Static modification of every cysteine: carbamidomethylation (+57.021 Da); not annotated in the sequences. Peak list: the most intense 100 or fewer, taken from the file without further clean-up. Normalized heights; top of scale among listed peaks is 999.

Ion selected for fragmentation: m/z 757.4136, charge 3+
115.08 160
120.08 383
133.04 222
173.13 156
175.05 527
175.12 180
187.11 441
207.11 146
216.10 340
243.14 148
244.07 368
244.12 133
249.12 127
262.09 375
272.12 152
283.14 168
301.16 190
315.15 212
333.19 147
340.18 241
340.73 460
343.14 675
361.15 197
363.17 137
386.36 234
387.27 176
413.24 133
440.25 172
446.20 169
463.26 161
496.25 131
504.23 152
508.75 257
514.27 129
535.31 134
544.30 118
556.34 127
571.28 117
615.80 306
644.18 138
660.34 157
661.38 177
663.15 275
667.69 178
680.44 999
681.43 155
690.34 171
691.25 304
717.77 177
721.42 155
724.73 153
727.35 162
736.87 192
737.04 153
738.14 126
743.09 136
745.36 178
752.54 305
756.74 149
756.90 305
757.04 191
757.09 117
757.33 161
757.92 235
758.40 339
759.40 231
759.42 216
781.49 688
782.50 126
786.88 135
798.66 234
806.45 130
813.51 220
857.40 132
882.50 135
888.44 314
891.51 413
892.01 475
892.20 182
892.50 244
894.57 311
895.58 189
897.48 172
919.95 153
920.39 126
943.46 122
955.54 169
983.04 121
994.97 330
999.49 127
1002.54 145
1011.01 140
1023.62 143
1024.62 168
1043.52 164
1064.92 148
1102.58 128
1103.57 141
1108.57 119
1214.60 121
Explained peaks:
y1 175.12
y3 387.27
y6 680.44
y6^2 340.73
y7 781.49
y8 894.57
y9 1023.62
y17^2 891.51
y18^2 955.54
b1 175.05
b2 262.09
b3 361.15
b10 1043.52
y17-18^2 882.50
b2-18 244.07
b3-18 343.14
imm F 120.08
y7 M+1 782.50
y17^2 M+1 892.01
y17^2 M+2 892.50
y9 M+1 1024.62
Peptide call: (carb)-MSVQPTVSLGGFEITPPVVLR - 90%
Modifications: carbamylation on the N-terminus
Formula: C102H168N26O30S
Precursor mass error: +2.2 ppm
Share of listed intensity explained: 34%
Cleavages seen: 11 of 20
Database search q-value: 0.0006
Source protein: Nucleophosmin (NPM1, P06748)
Residues: 81-101
Species: Homo sapiens
Residues the ladder does not order: P5-G10, G11-F12, P16-V18, V19-L20

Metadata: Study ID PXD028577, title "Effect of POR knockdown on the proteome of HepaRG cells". The sample comes from Homo sapiens. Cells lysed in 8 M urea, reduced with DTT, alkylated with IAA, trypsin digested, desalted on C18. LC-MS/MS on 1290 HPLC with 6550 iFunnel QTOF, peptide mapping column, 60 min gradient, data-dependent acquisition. Conditions of this sample: strain: HepaRG; material: differentiated HepaRG cells; genotype: vector control. For digestion, trypsin was used. Spectrometer: 6550 iFunnel Q-TOF LC/MS.